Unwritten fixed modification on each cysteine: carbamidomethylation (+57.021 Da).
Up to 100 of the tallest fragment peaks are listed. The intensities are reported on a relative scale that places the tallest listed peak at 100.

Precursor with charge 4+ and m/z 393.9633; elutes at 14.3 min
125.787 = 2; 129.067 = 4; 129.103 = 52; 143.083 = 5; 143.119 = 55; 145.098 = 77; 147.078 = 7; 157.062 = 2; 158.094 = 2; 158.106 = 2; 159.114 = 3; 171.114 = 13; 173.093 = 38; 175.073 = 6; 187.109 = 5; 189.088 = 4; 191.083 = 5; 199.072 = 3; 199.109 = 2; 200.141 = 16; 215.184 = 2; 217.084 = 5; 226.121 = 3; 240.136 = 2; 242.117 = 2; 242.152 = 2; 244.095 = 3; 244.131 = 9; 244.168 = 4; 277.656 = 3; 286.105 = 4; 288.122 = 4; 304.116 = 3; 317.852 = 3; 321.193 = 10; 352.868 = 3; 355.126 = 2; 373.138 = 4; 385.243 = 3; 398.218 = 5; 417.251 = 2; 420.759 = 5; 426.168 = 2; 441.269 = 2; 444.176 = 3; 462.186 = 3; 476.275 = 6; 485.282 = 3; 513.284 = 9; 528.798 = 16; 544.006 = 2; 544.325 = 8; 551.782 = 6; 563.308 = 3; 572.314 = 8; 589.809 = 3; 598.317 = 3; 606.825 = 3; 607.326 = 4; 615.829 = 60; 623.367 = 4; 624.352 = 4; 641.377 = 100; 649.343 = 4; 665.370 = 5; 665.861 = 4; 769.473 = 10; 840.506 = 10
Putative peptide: TAAVSSSEAKPSGRPK
Posterior probability: 99%
Modifications: none
Precursor mass error: -1.7 ppm
From protein: protein-serine/threonine phosphatase (LOC113505975, A0A7E5WWV2)
Position in protein: 347-362
Taxon: Trichoplusia ni
Observed mass: 1571.824 Da
Order not fixed by the main ion series: T1-A2, S12-R14, P15-K16
Fragment assignments:
  244.17 y2
  544.33 y5
  641.38 y6
  321.19 y6++
  769.47 y7
  385.24 y7++
  840.51 y8
  420.76 y8++
  485.28 y9++
  528.80 y10++
  352.87 y10+++
  572.31 y11++
  615.83 y12++
  665.37 y13++
  173.09 b2
  244.13 b3
  129.10 y1-H2O
  623.37 y6-H2O
  624.35 y6-NH3
  476.28 y9-H2O++
  563.31 y11-H2O++
  606.83 y12-H2O++
  226.12 b3-H2O
  145.10 a2
  143.08 int AA
  143.12 int AV-CO
  147.08 int SS-CO
  157.06 int SS-H2O
  159.11 int VS-CO
  171.11 int AV
  175.07 int SS
  187.11 int VS
  189.09 int SE-CO
  199.07 int SE-H2O
  200.14 int AK
  217.08 int SE
  242.12 int PSG
  242.15 int AAV
  286.11 int SSE-H2O
  288.12 int SEA
  304.12 int SSE
  398.22 int PSGR
  607.33 y12-H2O++ 13C

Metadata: organism=Trichoplusia ni. Digestion protease: trypsin. Recorded with HCD fragmentation (instrument: Orbitrap Exploris 480).